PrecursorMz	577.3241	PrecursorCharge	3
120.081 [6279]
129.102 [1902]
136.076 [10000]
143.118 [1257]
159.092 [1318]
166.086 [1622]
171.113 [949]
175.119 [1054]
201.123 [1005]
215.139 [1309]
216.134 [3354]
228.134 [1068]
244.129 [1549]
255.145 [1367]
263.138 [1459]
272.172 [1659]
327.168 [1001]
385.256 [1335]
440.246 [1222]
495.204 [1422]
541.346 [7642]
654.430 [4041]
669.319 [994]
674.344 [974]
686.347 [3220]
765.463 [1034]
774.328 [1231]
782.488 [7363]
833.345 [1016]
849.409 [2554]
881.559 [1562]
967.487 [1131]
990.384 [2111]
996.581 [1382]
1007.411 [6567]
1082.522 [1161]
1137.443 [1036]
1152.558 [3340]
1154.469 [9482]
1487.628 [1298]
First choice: [+57.0215]-SVTLNNYVQLGVLPR (prob. 60%); another sequence or form (prob. 40%)
Observed mass: 1728.950 Da
Fragment annotation: 175.119: y1 +R, 272.172: y2 +P, 385.256: y3 +L, 541.346: y5 +GV, 654.430: y6 +L, 782.488: y7 +Q, 881.559: y8 +V, 244.129: b2 +[+57.0215]-SV, 686.347: b6, 849.409: b7 +Y, 255.145: y2-NH3, 765.463: y7-NH3, 327.168: b3-H2O, 440.246: b4-H2O, 669.319: b6-NH3, 216.134: a2, 143.118: int. LG-CO, 171.113: int. LG, 201.123: int. VT, 215.139: int. TL, 228.134: int. LN, 263.138: int. YV, 136.076: Imm-Y

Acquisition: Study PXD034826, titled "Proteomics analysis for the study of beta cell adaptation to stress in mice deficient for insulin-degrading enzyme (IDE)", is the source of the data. The sample material stems from Mus musculus. Recorded for this sample: strain: NOD; material: pancreatic islets. Digestion was done with trypsin. MS instrument: timsTOF. Multiply charged fragments may be listed at their singly charged m/z, since the data were charge-deconvoluted.